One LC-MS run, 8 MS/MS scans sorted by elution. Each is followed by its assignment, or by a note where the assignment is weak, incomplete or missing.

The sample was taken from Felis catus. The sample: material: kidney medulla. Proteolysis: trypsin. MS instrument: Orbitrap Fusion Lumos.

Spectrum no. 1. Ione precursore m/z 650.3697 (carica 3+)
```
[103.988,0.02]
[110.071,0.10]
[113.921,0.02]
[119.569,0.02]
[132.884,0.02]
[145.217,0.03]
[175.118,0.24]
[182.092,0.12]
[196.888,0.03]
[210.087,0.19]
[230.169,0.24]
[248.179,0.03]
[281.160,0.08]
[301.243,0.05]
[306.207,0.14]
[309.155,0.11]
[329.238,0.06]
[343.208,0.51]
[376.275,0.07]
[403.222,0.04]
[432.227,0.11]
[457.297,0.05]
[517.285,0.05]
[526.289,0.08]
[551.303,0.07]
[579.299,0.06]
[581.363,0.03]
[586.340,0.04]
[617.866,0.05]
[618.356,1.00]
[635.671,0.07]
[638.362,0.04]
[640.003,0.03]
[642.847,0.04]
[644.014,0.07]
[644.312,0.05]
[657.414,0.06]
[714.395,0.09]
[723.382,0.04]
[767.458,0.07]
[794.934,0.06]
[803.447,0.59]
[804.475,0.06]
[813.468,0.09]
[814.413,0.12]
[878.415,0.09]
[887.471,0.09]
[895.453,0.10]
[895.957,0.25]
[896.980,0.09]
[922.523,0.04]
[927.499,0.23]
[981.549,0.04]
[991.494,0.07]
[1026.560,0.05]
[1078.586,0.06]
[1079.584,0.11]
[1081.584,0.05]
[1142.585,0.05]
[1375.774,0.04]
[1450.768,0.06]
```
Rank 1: (+229.16)-VQEQVHTLLGRDPAR as its M+1 isotope
Probability: 99%
Not ruled out: nothing close
Molecular formula: C81[13C]4H143N26[15N]O25
Calculated monoisotopic mass: 1947.0853 Da
Bonds covered: 8 of 14
Protein match: Cytoskeleton associated protein 4 (CKAP4, A0ABI7ZVG0)
Peak labels: 110.07 is imm(H); 175.12 is y1; 230.17 is intact tag; 301.24 is a1; 329.24 is b1; 343.21 is y3; 457.30 is b2; 517.29 is b7-H2O++; 526.29 is b7++; 586.34 is b3; 714.40 is b4; 794.93 is b12-NH3++; 803.45 is b12++; 813.47 is b5; 981.55 is y9-NH3

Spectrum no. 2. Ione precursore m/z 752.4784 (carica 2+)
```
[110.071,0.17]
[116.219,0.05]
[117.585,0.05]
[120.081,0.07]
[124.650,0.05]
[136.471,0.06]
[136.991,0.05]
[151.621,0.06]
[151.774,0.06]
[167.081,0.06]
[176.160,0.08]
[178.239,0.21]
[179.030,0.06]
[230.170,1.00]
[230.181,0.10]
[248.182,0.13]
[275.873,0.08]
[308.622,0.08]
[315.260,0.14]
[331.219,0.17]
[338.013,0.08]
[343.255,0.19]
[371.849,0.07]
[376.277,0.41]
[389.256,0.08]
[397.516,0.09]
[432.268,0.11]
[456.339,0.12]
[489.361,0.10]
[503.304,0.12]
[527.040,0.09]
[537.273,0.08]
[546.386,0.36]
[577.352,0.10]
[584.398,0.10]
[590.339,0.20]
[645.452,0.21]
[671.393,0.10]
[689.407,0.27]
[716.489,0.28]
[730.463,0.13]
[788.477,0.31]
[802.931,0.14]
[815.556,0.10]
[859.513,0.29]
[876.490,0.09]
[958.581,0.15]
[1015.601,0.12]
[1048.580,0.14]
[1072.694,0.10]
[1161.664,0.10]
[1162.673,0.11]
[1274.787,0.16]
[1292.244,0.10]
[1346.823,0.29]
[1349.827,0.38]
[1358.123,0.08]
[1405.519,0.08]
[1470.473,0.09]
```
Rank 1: (+229.16)-TTASVVAVGLK(+229.16)
Probability: 99%
Not ruled out: nothing close
Molecular formula: C62[13C]8H124N14[15N]2O19
Calculated monoisotopic mass: 1502.9438 Da
Bonds covered: 10 of 10
Protein match: enoyl-CoA hydratase (HADHA, A0ABI7XMS2)
Peak labels: 230.17 is intact tag; 331.22 is b1; 376.28 is y1; 432.27 is b2; 489.36 is y2; 503.30 is b3; 546.39 is y3; 590.34 is b4; 645.45 is y4; 671.39 is b5-H2O; 689.41 is b5; 716.49 is y5; 788.48 is b6; 815.56 is y6; 859.51 is b7; 958.58 is b8; 1015.60 is b9; 1072.69 is y9

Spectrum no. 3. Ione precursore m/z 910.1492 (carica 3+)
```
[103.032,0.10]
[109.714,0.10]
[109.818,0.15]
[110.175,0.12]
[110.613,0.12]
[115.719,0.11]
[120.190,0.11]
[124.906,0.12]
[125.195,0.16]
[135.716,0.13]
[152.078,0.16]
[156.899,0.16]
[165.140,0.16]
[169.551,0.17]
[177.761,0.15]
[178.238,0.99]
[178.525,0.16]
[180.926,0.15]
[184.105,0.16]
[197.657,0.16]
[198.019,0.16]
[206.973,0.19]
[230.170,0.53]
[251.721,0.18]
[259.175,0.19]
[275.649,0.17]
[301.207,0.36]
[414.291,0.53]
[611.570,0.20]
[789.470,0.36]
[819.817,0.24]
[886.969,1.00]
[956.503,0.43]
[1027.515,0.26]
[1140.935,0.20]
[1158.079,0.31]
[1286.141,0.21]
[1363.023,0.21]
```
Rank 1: (+229.16)-ALPC(+57.02)AVDVRDEQQIN(+0.98)NAVEK(+229.16)
Probability: 55%
Not ruled out: nothing close
Peak labels: 230.17 is intact tag; 301.21 is b1; 414.29 is b2; 789.47 is y5; 886.97 is y13++; 956.50 is b7; 1027.52 is b16++; 1158.08 is y18++

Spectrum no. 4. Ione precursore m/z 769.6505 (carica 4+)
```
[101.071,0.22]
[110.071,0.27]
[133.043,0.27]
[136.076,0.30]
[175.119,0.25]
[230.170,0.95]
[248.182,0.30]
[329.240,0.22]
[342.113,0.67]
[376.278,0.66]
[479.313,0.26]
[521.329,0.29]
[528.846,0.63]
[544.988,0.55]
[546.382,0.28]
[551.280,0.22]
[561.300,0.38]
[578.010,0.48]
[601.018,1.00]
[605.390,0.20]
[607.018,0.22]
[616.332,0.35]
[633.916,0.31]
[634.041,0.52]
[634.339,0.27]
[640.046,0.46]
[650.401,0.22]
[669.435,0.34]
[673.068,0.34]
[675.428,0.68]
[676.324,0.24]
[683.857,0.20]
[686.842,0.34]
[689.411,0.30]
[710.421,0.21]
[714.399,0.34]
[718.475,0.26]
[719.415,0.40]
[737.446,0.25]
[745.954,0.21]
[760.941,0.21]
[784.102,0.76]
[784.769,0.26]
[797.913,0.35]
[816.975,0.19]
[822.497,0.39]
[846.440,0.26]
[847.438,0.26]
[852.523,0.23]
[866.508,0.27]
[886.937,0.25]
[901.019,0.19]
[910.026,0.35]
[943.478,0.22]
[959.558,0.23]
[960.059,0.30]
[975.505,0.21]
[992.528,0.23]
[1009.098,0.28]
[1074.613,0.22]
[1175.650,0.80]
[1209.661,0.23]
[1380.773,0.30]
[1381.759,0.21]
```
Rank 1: TIDRLAGK(+229.16)PTHVNVSVVMSDVEGVC(+57.02)Y
Probability: 90%
Not ruled out: nothing close
Molecular formula: C130[13C]4H220N35[15N]O42S2
Calculated monoisotopic mass: 3074.5732 Da
Bonds covered: 9 of 25
Peak labels: 110.07 is imm(H); 133.04 is imm(C(cam)); 136.08 is imm(Y); 230.17 is intact tag; 342.11 is y2; 544.99 is b13+++; 578.01 is b14+++; 607.02 is b15+++; 640.05 is b16+++; 673.07 is b17+++; 710.42 is b11++; 784.10 is b20+++; 816.98 is b13++; 866.51 is b14++; 901.02 is b15-H2O++; 910.03 is b15++; 959.56 is b16++; 960.06 is b16++ isotope; 1009.10 is b17++; 1074.61 is b18++; 1175.65 is b20++

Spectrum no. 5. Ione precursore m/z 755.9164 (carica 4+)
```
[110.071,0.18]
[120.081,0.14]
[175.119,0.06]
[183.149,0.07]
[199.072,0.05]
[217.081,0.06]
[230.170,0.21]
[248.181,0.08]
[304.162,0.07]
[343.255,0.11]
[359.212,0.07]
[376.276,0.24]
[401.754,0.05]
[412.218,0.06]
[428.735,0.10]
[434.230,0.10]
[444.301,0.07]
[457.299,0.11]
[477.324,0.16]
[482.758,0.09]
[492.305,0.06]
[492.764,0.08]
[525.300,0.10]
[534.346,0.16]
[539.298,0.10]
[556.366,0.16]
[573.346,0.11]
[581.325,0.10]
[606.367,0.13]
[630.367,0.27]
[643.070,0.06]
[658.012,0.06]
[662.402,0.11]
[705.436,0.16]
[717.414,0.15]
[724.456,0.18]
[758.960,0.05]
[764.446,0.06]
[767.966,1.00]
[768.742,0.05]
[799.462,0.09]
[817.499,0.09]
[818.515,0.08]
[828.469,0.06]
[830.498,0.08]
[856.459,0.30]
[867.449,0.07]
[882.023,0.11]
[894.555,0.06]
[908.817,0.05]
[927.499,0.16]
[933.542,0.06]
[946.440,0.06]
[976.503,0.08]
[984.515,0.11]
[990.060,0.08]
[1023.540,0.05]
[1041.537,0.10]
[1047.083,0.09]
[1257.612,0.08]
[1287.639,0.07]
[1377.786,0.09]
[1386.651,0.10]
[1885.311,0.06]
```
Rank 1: (+229.16)-LTEGPEAGGSEEVPFK(+229.16)DIVETK(+229.16) as its M+1 isotope
Probability: 99%
Not ruled out: nothing close
Molecular formula: C126[13C]12H222N27[15N]3O44
Calculated monoisotopic mass: 3018.6370 Da
Bonds covered: 17 of 21
Protein match: non-specific serine/threonine protein kinase (SLK, A0ABI7VZE5)
Peak labels: 120.08 is imm(F); 199.07 is internal-SE-H2O; 217.08 is internal-SE; 230.17 is intact tag; 343.26 is b1; 376.28 is y1; 444.30 is b2; 477.32 is y2; 573.35 is b3; 606.37 is y3; 630.37 is b4; 705.44 is y4; 717.41 is internal-PFK(+229.16)D; 758.96 is y9-H2O++; 767.97 is y9++; 817.50 is y10++; 818.52 is y5; 828.47 is a6; 830.50 is internal-PFK(+229.16)DI; 856.46 is b6; 882.02 is y11++; 927.50 is b7; 933.54 is y6; 984.52 is b8; 990.06 is y13++; 1023.54 is b9-H2O; 1041.54 is b9; 1047.08 is y15++; 1257.61 is b11; 1386.65 is b12

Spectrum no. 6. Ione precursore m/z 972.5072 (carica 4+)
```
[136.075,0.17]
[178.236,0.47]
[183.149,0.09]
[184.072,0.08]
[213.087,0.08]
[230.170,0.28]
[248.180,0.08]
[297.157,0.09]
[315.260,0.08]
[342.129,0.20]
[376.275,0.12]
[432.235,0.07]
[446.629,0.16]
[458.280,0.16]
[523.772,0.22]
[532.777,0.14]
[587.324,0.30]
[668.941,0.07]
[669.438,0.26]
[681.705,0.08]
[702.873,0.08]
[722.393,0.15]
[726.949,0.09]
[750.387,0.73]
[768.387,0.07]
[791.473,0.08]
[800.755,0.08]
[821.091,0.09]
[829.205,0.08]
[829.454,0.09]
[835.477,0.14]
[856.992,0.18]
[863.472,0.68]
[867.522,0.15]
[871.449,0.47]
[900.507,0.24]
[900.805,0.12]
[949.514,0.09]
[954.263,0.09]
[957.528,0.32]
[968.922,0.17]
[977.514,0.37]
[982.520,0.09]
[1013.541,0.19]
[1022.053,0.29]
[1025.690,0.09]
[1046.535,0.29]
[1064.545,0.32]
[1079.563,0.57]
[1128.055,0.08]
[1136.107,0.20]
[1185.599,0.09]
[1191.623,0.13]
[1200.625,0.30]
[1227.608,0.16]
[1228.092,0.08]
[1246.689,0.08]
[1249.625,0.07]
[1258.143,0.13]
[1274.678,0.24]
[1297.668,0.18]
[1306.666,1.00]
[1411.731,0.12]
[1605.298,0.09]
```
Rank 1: (+229.16)-LDEYLNSPLPDEIDENSMEDIK(+229.16)FSTRK(+229.16) as its M+1 isotope
Probability: 99%
Not ruled out: nothing close
Molecular formula: C162[13C]12H276N37[15N]3O57S
Calculated monoisotopic mass: 3884.9962 Da
Bonds covered: 20 of 26
Protein match: Chloride intracellular channel protein (CLIC4, A0ABI8AD37)
Peak labels: 136.08 is imm(Y); 213.09 is internal-PD; 230.17 is intact tag; 315.26 is a1; 342.13 is internal-PDE; 376.28 is y1; 446.63 is y7+++; 458.28 is b2; 587.32 is b3; 669.44 is y7++; 681.71 is y13+++; 722.39 is a4; 726.95 is y8++; 750.39 is b4; 791.47 is y9++; 800.76 is y16+++; 835.48 is a5; 856.99 is y10++; 863.47 is b5; 867.52 is y5; 871.45 is y18+++; 900.51 is y11++; 949.51 is a6; 957.53 is y12++; 977.51 is b6; 1013.54 is y13-NH3++; 1022.05 is y13++; 1046.54 is b7-H2O; 1064.55 is b7; 1079.56 is y14++; 1136.11 is y15++; 1191.62 is y16-H2O++; 1200.63 is y16++; 1246.69 is a9; 1249.63 is y17-NH3++; 1258.14 is y17++; 1274.68 is b9; 1297.67 is y18-H2O++; 1306.67 is y18++; 1411.73 is y20++

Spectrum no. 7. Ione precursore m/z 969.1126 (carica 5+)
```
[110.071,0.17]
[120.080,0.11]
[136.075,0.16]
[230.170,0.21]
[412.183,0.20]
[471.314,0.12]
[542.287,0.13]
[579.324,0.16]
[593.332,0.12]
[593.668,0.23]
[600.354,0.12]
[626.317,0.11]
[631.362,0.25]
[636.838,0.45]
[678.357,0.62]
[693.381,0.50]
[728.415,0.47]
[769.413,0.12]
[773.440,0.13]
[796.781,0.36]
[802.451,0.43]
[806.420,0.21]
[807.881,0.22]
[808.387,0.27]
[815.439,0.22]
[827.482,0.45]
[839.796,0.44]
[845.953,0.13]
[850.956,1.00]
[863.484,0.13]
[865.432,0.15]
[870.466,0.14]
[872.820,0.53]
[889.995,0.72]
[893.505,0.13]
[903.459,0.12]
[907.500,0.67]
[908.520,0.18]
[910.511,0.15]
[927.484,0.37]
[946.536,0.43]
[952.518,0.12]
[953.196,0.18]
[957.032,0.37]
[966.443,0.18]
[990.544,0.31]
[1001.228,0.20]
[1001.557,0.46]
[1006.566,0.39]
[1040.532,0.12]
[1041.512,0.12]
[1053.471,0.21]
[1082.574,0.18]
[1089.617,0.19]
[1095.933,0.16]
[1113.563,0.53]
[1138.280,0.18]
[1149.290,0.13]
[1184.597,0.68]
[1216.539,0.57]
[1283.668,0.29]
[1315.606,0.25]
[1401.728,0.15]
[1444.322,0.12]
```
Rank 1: (+229.16)-TC(+57.02)PK(+229.16)PDDLPFAIVVPVK(+229.16)ASYDPGEQIVYSC(+57.02)QPGYVSR as its M+1 isotope
Probability: 90%
Not ruled out: nothing close
Molecular formula: C211[13C]12H346N49[15N]3O63S2
Calculated monoisotopic mass: 4839.5224 Da
Bonds covered: 17 of 36
Protein match: Beta-2-glycoprotein 1 (APOH, A0ABI7X0V5)
Peak labels: 120.08 is imm(F); 136.08 is imm(Y); 230.17 is intact tag; 412.18 is internal-PGEQ; 579.32 is b6++; 636.84 is b7++; 678.36 is y6; 693.38 is b8++; 806.42 is y7; 815.44 is b10++; 850.96 is b11++; 907.50 is b12++; 908.52 is b19+++; 957.03 is b13++; 966.44 is y8; 1001.23 is b21+++; 1001.56 is b21+++ isotope; 1006.57 is b14++; 1053.47 is y9; 1138.28 is b25+++; 1216.54 is y10; 1315.61 is y11

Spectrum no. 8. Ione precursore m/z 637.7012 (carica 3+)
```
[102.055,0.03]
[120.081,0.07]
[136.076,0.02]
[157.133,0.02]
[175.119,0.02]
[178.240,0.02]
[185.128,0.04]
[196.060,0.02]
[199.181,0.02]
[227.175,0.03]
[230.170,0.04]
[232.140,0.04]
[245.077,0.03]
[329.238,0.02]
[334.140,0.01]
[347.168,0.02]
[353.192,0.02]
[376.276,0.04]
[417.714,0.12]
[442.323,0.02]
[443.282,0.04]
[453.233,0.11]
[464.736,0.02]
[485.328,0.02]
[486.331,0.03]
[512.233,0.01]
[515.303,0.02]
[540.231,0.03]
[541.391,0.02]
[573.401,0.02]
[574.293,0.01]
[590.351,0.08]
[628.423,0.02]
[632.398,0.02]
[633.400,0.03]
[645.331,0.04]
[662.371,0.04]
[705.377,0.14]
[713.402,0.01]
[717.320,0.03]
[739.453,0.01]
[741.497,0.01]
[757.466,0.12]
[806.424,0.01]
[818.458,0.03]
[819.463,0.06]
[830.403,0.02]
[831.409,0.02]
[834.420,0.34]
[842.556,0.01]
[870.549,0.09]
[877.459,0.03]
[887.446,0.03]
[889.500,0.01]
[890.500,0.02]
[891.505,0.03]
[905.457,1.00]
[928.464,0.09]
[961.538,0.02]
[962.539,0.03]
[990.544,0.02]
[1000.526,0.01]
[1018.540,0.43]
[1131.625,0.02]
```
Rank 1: (+229.16)-VLVSELIPWAVQN(+0.98)GR
Probability: 90%
Not ruled out: nothing close
Molecular formula: C85[13C]4H144N21[15N]O24
Calculated monoisotopic mass: 1910.0828 Da
Bonds covered: 13 of 14
Protein match: Ubiquinone biosynthesis protein COQ4 homolog, mitochondrial (COQ4, A0ABI7YN99)
Peak labels: 102.06 is imm(E); 175.12 is y1; 230.17 is intact tag; 232.14 is y2; 329.24 is b1; 347.17 is y3; 442.32 is b2; 464.74 is y8++; 541.39 is b3; 574.29 is y5; 628.42 is b4; 645.33 is y6; 739.45 is b5-H2O; 757.47 is b5; 831.41 is y7; 842.56 is a6; 870.55 is b6; 928.46 is y8